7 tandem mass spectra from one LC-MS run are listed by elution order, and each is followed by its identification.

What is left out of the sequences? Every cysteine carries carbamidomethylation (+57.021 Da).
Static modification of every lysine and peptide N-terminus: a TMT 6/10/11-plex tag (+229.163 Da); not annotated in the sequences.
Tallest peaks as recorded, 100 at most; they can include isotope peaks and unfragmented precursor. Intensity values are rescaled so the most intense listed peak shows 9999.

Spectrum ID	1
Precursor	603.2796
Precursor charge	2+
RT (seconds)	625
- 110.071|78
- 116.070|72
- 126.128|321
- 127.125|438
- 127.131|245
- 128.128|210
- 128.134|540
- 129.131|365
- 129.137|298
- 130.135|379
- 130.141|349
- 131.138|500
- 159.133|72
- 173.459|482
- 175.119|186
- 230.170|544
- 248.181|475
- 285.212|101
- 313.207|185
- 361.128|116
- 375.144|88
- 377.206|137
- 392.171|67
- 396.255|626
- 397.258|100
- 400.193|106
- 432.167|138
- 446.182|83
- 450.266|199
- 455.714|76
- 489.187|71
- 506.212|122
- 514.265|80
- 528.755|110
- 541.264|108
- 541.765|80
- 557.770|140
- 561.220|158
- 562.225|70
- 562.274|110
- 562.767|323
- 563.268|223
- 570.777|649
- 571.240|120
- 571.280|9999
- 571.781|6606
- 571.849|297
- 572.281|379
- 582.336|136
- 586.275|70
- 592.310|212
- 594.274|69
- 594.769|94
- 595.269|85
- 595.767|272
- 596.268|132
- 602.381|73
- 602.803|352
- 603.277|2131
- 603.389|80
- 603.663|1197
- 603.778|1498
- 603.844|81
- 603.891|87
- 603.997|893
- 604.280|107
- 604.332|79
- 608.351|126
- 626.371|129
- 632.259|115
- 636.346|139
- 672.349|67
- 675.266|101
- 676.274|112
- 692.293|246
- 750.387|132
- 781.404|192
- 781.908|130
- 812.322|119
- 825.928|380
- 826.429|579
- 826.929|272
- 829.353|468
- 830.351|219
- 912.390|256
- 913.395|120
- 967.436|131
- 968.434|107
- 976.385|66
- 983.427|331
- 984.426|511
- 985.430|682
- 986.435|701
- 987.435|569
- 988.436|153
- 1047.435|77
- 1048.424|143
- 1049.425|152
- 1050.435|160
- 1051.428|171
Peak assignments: [(110.071, "imm(H)"), (126.128, "reporter"), (127.125, "reporter"), (127.131, "reporter"), (128.128, "reporter"), (128.134, "reporter"), (129.131, "reporter"), (129.137, "reporter"), (130.135, "reporter"), (130.141, "reporter"), (131.138, "reporter"), (175.119, "y1"), (230.170, "whole tag"), (375.144, "y3-NH3"), (377.206, "b1"), (392.171, "y3"), (450.266, "b2-CH4SO"), (489.187, "y4-NH3"), (506.212, "y4"), (514.265, "b2"), (571.280, "p-CH4SO^2+"), (571.781, "p-CH4SO^2+ isotope"), (572.281, "p-CH4SO^2+ 2nd isotope"), (594.274, "p-H2O^2+"), (594.769, "p-NH3^2+"), (595.269, "p-NH3^2+ isotope"), (603.277, "p^2+"), (603.778, "p^2+ isotope"), (636.346, "b3-CH4SO"), (672.349, "a3"), (675.266, "y5-NH3"), (692.293, "y5"), (750.387, "b4-CH4SO"), (812.322, "y6-NH3"), (829.353, "y6"), (830.351, "y6 isotope"), (967.436, "b6-CH4SO"), (968.434, "b6-CH4SO isotope")]
Best match: M(+15.99)HWNCGR
Reliability: 0.90
Lower-ranked matches: none
Bonds covered: 5 of 6
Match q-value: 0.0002
From protein: Fascin-3 (FSCN3, Q9NQT6)

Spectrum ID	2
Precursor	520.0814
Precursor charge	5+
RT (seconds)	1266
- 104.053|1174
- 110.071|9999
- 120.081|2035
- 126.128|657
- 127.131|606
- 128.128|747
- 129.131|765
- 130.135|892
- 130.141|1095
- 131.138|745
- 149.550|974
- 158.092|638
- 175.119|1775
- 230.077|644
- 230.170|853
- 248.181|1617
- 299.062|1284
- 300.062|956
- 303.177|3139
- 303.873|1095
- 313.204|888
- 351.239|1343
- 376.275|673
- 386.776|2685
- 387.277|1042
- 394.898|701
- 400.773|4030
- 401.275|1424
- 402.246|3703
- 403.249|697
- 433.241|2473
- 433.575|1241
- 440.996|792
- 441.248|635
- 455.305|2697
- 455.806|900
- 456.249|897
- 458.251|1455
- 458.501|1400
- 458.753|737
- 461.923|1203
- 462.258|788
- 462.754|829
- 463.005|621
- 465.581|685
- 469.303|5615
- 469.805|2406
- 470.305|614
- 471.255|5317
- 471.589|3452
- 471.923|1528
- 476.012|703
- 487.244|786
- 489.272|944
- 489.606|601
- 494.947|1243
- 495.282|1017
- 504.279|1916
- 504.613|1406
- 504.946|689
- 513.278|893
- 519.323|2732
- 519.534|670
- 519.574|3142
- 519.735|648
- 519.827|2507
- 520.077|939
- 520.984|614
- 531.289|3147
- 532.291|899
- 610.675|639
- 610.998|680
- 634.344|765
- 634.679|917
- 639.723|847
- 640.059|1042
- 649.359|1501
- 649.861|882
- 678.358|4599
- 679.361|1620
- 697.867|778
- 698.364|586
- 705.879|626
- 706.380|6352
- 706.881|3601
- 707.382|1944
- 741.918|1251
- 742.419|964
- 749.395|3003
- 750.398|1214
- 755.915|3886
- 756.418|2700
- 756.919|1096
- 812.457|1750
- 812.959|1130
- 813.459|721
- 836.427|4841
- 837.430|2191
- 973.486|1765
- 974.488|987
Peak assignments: [(104.053, "imm(M)"), (110.071, "imm(H)"), (120.081, "imm(F)"), (126.128, "reporter"), (127.131, "reporter"), (128.128, "reporter"), (129.131, "reporter"), (130.135, "reporter"), (130.141, "reporter"), (131.138, "reporter"), (158.092, "y1-NH3"), (175.119, "y1"), (230.077, "int. ND"), (230.170, "whole tag"), (303.177, "y3"), (313.204, "b4^3+"), (351.239, "b2^2+"), (394.898, "b6^3+"), (400.773, "b3^2+"), (401.275, "b3^2+ isotope"), (402.246, "y4"), (403.249, "y4 isotope"), (433.241, "b7^3+"), (433.575, "b7^3+ isotope"), (469.303, "b4^2+"), (469.805, "b4^2+ isotope"), (470.305, "b4^2+ 2nd isotope"), (471.255, "b8^3+"), (471.589, "b8^3+ isotope"), (471.923, "b8^3+ 2nd isotope"), (487.244, "y9^2+"), (504.279, "b9^3+"), (504.613, "b9^3+ isotope"), (504.946, "b9^3+ 2nd isotope"), (513.278, "y5-H2O"), (531.289, "y5"), (532.291, "y5 isotope"), (649.359, "b7^2+"), (649.861, "b7^2+ isotope"), (678.358, "y6"), (679.361, "y6 isotope"), (697.867, "b8-NH3^2+"), (698.364, "b8-NH3^2+ isotope"), (706.380, "b8^2+"), (706.881, "b8^2+ isotope"), (707.382, "b8^2+ 2nd isotope"), (749.395, "y7"), (750.398, "y7 isotope"), (755.915, "b9^2+"), (756.418, "b9^2+ isotope"), (756.919, "b9^2+ 2nd isotope"), (812.457, "b10^2+"), (812.959, "b10^2+ isotope"), (813.459, "b10^2+ 2nd isotope"), (836.427, "y8"), (837.430, "y8 isotope"), (973.486, "y9"), (974.488, "y9 isotope")]
Best match: KNVHMNDNVLHSAFEVGAR
Reliability: 0.99
Lower-ranked matches: none
Bonds covered: 15 of 18
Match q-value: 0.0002
From protein: GDP-L-fucose synthase (GFUS, Q13630)

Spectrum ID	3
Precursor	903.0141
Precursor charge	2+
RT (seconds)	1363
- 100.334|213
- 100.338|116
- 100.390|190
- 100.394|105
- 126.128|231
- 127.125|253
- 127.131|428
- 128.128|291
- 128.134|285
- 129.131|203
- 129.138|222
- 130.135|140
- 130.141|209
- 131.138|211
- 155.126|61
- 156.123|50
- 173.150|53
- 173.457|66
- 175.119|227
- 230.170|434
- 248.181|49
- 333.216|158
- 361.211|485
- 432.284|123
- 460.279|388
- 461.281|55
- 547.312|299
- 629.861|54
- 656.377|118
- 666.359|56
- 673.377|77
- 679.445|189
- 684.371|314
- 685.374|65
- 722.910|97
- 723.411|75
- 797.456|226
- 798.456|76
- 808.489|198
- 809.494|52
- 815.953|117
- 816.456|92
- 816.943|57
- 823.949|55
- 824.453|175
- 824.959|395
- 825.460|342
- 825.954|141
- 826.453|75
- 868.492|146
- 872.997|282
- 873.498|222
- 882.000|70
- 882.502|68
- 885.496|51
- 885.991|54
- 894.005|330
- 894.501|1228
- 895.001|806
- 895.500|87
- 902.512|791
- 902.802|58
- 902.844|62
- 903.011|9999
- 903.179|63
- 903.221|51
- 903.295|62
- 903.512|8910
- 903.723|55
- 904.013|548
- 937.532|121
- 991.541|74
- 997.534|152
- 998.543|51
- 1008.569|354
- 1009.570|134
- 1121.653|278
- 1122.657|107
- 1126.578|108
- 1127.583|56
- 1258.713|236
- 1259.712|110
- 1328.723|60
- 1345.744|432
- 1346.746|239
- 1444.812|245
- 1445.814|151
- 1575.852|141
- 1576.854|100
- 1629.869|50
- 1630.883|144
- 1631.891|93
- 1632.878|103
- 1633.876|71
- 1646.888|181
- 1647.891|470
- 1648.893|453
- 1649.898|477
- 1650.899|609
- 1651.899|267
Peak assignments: [(126.128, "reporter"), (127.125, "reporter"), (127.131, "reporter"), (128.128, "reporter"), (128.134, "reporter"), (129.131, "reporter"), (129.138, "reporter"), (130.135, "reporter"), (130.141, "reporter"), (131.138, "reporter"), (175.119, "y1"), (230.170, "whole tag"), (333.216, "a1"), (361.211, "b1"), (432.284, "a2"), (460.279, "b2"), (461.281, "b2 isotope"), (547.312, "b3"), (629.861, "y8^2+"), (656.377, "a4"), (666.359, "b4-H2O"), (673.377, "y9^2+"), (679.445, "y3"), (684.371, "b4"), (685.374, "b4 isotope"), (722.910, "y10^2+"), (723.411, "y10^2+ isotope"), (797.456, "b5"), (798.456, "b5 isotope"), (808.489, "y4"), (809.494, "y4 isotope"), (815.953, "b10^2+"), (816.456, "b10^2+ isotope"), (868.492, "b6"), (894.005, "p-H2O^2+"), (894.501, "p-NH3^2+"), (895.001, "p-NH3^2+ isotope"), (895.500, "p-NH3^2+ 2nd isotope"), (903.011, "p^2+"), (937.532, "y5"), (991.541, "y6-NH3"), (997.534, "b7"), (998.543, "b7 isotope"), (1008.569, "y6"), (1009.570, "y6 isotope"), (1121.653, "y7"), (1122.657, "y7 isotope"), (1126.578, "b8"), (1127.583, "b8 isotope"), (1258.713, "y8"), (1259.712, "y8 isotope"), (1328.723, "y9-NH3"), (1345.744, "y9"), (1346.746, "y9 isotope"), (1444.812, "y10"), (1445.814, "y10 isotope")]
Best match: MVSHLAEEFKR
Reliability: 0.99
Lower-ranked matches: none
Bonds covered: 9 of 10
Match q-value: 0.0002
From protein: Heat shock-related 70 kDa protein 2 (HSPA2, P54652)

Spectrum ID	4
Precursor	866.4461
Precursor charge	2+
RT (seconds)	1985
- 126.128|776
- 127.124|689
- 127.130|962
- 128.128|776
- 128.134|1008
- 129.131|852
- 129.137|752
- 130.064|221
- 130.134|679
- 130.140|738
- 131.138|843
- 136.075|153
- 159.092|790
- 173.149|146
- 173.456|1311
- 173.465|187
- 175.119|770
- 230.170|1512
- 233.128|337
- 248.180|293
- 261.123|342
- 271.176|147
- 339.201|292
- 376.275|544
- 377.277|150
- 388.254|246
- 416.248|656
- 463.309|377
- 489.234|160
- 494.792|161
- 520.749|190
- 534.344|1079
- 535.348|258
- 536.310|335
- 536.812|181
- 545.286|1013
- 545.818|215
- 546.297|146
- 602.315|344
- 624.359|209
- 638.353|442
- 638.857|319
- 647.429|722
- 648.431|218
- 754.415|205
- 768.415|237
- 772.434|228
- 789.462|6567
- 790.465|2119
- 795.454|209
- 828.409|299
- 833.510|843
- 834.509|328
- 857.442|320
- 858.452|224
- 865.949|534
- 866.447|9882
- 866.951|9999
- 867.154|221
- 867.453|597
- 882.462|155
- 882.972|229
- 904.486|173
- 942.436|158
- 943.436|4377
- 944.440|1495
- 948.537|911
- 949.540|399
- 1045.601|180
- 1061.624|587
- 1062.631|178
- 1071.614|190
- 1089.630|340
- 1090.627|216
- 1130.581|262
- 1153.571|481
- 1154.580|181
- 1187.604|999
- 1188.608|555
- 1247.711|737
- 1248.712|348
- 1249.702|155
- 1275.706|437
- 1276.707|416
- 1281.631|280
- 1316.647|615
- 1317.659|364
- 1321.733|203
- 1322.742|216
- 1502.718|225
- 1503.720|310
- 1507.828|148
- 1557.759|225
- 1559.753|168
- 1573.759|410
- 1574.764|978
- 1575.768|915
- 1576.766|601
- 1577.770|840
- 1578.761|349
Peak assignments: [(126.128, "reporter"), (127.124, "reporter"), (127.130, "reporter"), (128.128, "reporter"), (128.134, "reporter"), (129.131, "reporter"), (129.137, "reporter"), (130.134, "reporter"), (130.140, "reporter"), (131.138, "reporter"), (136.075, "imm(Y)"), (159.092, "imm(W)"), (175.119, "y1"), (230.170, "whole tag"), (271.176, "y2-NH3"), (339.201, "int. PLQ"), (388.254, "a1"), (416.248, "b1"), (545.286, "b2"), (602.315, "b3"), (772.434, "y6-NH3"), (789.462, "y6"), (790.465, "y6 isotope"), (828.409, "b5"), (857.442, "p-H2O^2+"), (866.447, "p^2+"), (866.951, "p^2+ isotope"), (867.453, "p^2+ 2nd isotope"), (904.486, "y7"), (943.436, "b6"), (944.440, "b6 isotope"), (1130.581, "y9"), (1153.571, "b8"), (1154.580, "b8 isotope"), (1187.604, "y10"), (1188.608, "y10 isotope"), (1281.631, "b9"), (1316.647, "y11"), (1317.659, "y11 isotope")]
Best match: WEGPEDPLQYLR
Reliability: 0.90
Lower-ranked matches: none
Bonds covered: 8 of 11
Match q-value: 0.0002
From protein: Cytoplasmic dynein 2 heavy chain 1 (DYNC2H1, Q8NCM8)

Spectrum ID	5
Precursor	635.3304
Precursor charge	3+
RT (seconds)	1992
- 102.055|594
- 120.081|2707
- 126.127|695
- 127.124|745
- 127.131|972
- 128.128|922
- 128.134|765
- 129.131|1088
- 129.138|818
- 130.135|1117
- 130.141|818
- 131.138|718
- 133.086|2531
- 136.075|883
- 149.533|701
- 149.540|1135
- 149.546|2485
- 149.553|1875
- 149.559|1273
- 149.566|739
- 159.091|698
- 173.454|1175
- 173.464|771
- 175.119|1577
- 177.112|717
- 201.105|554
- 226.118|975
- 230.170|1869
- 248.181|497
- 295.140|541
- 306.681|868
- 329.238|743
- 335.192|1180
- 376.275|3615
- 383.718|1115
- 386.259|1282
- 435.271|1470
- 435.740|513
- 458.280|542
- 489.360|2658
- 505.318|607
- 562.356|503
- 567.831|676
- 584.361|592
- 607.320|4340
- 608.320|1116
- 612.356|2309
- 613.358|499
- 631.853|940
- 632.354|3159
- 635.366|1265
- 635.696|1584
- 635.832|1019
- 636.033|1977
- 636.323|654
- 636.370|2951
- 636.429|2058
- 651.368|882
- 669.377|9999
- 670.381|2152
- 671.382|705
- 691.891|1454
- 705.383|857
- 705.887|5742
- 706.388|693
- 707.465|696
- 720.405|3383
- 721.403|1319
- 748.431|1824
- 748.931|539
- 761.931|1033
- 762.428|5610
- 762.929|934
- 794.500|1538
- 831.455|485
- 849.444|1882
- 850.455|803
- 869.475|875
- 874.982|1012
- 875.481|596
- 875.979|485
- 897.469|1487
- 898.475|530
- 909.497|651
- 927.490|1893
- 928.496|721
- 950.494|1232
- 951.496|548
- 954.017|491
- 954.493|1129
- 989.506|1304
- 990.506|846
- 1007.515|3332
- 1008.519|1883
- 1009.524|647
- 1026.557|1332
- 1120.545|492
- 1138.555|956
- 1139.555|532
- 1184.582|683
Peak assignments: [(102.055, "imm(E)"), (120.081, "imm(F)"), (126.127, "reporter"), (127.124, "reporter"), (127.131, "reporter"), (128.128, "reporter"), (128.134, "reporter"), (129.131, "reporter"), (129.138, "reporter"), (130.135, "reporter"), (130.141, "reporter"), (131.138, "reporter"), (175.119, "y1"), (230.170, "whole tag"), (329.238, "b1"), (386.259, "b2"), (435.271, "y3"), (584.361, "a4"), (607.320, "y5"), (608.320, "y5 isotope"), (612.356, "b4"), (613.358, "b4 isotope"), (651.368, "b5-H2O"), (669.377, "b5"), (670.381, "b5 isotope"), (671.382, "b5 2nd isotope"), (720.405, "y6"), (721.403, "y6 isotope"), (849.444, "y7"), (869.475, "a7"), (897.469, "b7"), (898.475, "b7 isotope"), (950.494, "y8"), (951.496, "y8 isotope"), (954.493, "b8"), (989.506, "y9-H2O"), (990.506, "y9-H2O isotope"), (1007.515, "y9"), (1008.519, "y9 isotope"), (1009.524, "y9 2nd isotope"), (1120.545, "y10-H2O"), (1138.555, "y10"), (1139.555, "y10 isotope"), (1184.582, "b10")]
Best match: VGPEGPMGTELGDFLR
Reliability: 0.99
Lower-ranked matches: none
Bonds covered: 12 of 15
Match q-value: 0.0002
From protein: Non-receptor tyrosine-protein kinase TNK1 (TNK1, Q13470)

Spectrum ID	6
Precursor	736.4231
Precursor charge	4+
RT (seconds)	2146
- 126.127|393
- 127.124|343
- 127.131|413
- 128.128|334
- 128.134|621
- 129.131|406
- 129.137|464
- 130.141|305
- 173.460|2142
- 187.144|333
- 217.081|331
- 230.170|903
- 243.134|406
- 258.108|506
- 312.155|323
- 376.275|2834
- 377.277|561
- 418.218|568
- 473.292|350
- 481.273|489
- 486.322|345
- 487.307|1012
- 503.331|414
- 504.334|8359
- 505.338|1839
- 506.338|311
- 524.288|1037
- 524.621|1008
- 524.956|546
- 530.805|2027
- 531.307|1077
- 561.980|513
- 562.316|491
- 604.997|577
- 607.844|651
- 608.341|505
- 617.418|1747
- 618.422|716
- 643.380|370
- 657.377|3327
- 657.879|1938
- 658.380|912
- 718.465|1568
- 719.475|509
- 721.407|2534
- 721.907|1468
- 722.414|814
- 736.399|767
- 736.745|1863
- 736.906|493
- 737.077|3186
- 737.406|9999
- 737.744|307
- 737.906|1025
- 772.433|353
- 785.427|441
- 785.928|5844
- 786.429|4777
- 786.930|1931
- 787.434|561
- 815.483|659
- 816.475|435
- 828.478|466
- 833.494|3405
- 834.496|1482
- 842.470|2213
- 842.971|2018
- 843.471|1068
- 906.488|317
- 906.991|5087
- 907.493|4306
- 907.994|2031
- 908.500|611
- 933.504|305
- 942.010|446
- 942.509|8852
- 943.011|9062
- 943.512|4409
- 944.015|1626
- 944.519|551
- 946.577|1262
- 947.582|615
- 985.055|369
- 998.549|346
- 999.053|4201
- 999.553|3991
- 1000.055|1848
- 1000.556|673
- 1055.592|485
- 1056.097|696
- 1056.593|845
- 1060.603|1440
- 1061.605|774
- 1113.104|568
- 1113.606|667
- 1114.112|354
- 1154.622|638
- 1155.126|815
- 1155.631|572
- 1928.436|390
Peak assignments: [(126.127, "reporter"), (127.124, "reporter"), (127.131, "reporter"), (128.128, "reporter"), (128.134, "reporter"), (129.131, "reporter"), (129.137, "reporter"), (130.141, "reporter"), (217.081, "int. DT"), (230.170, "whole tag"), (243.134, "int. EL"), (258.108, "int. QE"), (376.275, "y1"), (377.277, "y1 isotope"), (473.292, "b4^2+"), (486.322, "y2-H2O"), (487.307, "y2-NH3"), (504.334, "y2"), (505.338, "y2 isotope"), (506.338, "y2 2nd isotope"), (530.805, "b5^2+"), (531.307, "b5^2+ isotope"), (607.844, "b7^2+"), (608.341, "b7^2+ isotope"), (617.418, "y3"), (618.422, "y3 isotope"), (657.377, "b8^2+"), (657.879, "b8^2+ isotope"), (658.380, "b8^2+ 2nd isotope"), (718.465, "y4"), (719.475, "y4 isotope"), (721.407, "b9^2+"), (721.907, "b9^2+ isotope"), (722.414, "b9^2+ 2nd isotope"), (785.928, "b10^2+"), (786.429, "b10^2+ isotope"), (786.930, "b10^2+ 2nd isotope"), (787.434, "b10^2+ 3rd isotope"), (815.483, "y5-H2O"), (833.494, "y5"), (834.496, "y5 isotope"), (842.470, "b11^2+"), (842.971, "b11^2+ isotope"), (843.471, "b11^2+ 2nd isotope"), (906.991, "b12^2+"), (907.493, "b12^2+ isotope"), (907.994, "b12^2+ 2nd isotope"), (908.500, "b12^2+ 3rd isotope"), (933.504, "b13-H2O^2+"), (942.509, "b13^2+"), (943.011, "b13^2+ isotope"), (943.512, "b13^2+ 2nd isotope"), (944.015, "b13^2+ 3rd isotope"), (946.577, "y6"), (947.582, "y6 isotope"), (999.053, "b14^2+"), (999.553, "b14^2+ isotope"), (1000.055, "b14^2+ 2nd isotope"), (1000.556, "b14^2+ 3rd isotope"), (1055.592, "b15^2+"), (1056.097, "b15^2+ isotope"), (1056.593, "b15^2+ 2nd isotope"), (1060.603, "b5"), (1061.605, "b5 isotope"), (1113.104, "b16^2+"), (1113.606, "b16^2+ isotope"), (1114.112, "b16^2+ 2nd isotope"), (1154.622, "b17-H2O^2+"), (1155.126, "b17-H2O^2+ isotope"), (1155.631, "b17-H2O^2+ 2nd isotope")]
Best match: QTEKDPGVQELEALIDTIQK
Reliability: 0.99
Lower-ranked matches: none
Bonds covered: 15 of 19
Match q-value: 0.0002
From protein: EF-hand domain-containing protein 1 (EFHC1, Q5JVL4)

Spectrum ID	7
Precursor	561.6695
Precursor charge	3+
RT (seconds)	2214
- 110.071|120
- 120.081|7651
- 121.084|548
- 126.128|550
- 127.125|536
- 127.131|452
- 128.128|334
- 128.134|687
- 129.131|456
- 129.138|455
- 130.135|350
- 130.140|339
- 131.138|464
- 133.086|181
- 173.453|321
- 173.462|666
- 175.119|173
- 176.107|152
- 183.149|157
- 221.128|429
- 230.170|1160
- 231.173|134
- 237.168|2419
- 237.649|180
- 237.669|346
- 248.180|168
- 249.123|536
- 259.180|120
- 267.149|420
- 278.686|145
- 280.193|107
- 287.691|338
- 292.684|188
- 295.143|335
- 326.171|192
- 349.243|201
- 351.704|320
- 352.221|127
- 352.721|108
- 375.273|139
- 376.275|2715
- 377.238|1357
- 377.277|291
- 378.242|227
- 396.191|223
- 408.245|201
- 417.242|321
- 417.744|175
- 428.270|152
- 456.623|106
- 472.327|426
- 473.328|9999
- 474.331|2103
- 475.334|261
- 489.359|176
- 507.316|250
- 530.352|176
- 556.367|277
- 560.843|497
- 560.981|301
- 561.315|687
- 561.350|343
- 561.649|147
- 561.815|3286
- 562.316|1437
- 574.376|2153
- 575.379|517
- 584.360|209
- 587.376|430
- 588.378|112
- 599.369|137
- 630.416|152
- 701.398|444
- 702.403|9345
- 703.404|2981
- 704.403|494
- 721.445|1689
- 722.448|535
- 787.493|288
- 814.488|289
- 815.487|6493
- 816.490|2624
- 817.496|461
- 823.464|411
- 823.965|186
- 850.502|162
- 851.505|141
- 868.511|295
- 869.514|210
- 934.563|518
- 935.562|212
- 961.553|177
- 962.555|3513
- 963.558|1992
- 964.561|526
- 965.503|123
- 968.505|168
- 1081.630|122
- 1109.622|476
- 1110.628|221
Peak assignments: [(120.081, "imm(F)"), (121.084, "imm(F) isotope"), (126.128, "reporter"), (127.125, "reporter"), (127.131, "reporter"), (128.128, "reporter"), (128.134, "reporter"), (129.131, "reporter"), (129.138, "reporter"), (130.135, "reporter"), (130.140, "reporter"), (131.138, "reporter"), (221.128, "int. FT-CO"), (230.170, "whole tag"), (231.173, "whole tag isotope"), (237.168, "y2^2+"), (237.669, "y2^2+ isotope"), (249.123, "int. FT"), (267.149, "int. FF-CO"), (278.686, "y3-H2O^2+"), (287.691, "y3^2+"), (295.143, "int. FF"), (326.171, "int. PID"), (349.243, "a1"), (352.221, "y4-H2O^2+"), (352.721, "y4-H2O^2+ isotope"), (376.275, "y1"), (377.238, "b1"), (377.277, "y1 isotope"), (378.242, "b1 isotope"), (396.191, "int. FFT"), (473.328, "y2"), (474.331, "y2 isotope"), (475.334, "y2 2nd isotope"), (556.367, "y3-H2O"), (574.376, "y3"), (575.379, "y3 isotope"), (587.376, "b3"), (588.378, "b3 isotope"), (702.403, "b4"), (703.404, "b4 isotope"), (704.403, "b4 2nd isotope"), (721.445, "y4"), (722.448, "y4 isotope"), (787.493, "a5"), (815.487, "b5"), (816.490, "b5 isotope"), (817.496, "b5 2nd isotope"), (850.502, "y5-H2O"), (851.505, "y5-H2O isotope"), (868.511, "y5"), (869.514, "y5 isotope"), (934.563, "a6"), (935.562, "a6 isotope"), (962.555, "b6"), (963.558, "b6 isotope"), (964.561, "b6 2nd isotope"), (1081.630, "a7"), (1109.622, "b7"), (1110.628, "b7 isotope")]
Best match: FPIDIFFTPK
Reliability: 0.99
Lower-ranked matches: none
Bonds covered: 8 of 9
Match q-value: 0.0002
From protein: Hydrocephalus-inducing protein homolog (HYDIN, Q4G0P3)

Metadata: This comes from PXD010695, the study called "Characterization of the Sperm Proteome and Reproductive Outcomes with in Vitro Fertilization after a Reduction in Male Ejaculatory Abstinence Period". The sample under study is from Homo sapiens. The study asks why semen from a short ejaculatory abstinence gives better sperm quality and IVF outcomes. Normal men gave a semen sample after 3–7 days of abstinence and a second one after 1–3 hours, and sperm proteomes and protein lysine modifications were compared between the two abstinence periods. Recorded for this sample: material: sperm from semen; clinical group: normal. Enzyme: trypsin. Mass spectrometer Orbitrap Fusion, fragmentation HCD.